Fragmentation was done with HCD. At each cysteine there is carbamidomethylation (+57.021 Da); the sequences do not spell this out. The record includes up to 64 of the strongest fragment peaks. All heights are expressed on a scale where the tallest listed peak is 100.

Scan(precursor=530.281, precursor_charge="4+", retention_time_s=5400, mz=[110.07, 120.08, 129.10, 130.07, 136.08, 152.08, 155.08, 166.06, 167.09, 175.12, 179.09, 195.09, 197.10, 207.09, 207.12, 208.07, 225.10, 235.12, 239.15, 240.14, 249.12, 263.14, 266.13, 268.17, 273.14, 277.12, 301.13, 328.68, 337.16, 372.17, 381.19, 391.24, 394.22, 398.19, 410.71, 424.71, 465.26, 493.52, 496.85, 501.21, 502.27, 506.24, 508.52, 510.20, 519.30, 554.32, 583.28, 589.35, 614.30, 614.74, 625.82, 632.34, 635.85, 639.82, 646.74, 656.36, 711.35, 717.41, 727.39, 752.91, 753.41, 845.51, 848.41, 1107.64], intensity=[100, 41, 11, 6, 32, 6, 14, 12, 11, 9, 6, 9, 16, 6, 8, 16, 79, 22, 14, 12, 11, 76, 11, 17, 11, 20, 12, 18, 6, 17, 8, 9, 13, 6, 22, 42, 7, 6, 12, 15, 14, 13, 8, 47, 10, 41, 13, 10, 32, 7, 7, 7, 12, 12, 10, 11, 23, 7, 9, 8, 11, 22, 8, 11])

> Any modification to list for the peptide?
No.

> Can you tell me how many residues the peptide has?
It contains 18 residues.

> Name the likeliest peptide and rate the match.
SHFELPHYPGLLAHQKPF - 0.99

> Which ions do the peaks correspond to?
immonium H (110.07), immonium F (120.08), immonium Y (136.08), internal-PG (155.08), a2+ (197.10), b2-H2O+ (207.09), internal-PH-CO (207.12), b2+ (225.10), internal-PH (235.12), internal-FE-CO (249.12), y2+ (263.14), internal-HQ (266.13), internal-PGL (268.17), internal-HY-CO (273.14), internal-FE (277.12), internal-HY (301.13), y5++ (328.68), internal-AHQ (337.16), b3+ (372.17), y3+ (391.24), internal-HQK (394.22), internal-PHY (398.19), b7++ (424.71), internal-AHQK (465.26), b4+ (501.21), y13+++ (502.27), b8++ (506.24), y17++++ (508.52), y4+ (519.30), y10++ (554.32), b10++ (583.28), internal-PGLLAH (589.35), b5+ (614.30), y11++ (635.85), b11++ (639.82), y5+ (656.36), b6+ (711.35), y6+ (727.39), y13++ (752.91), y13++ iso1 (753.41), b7+ (848.41), y10+ (1107.64)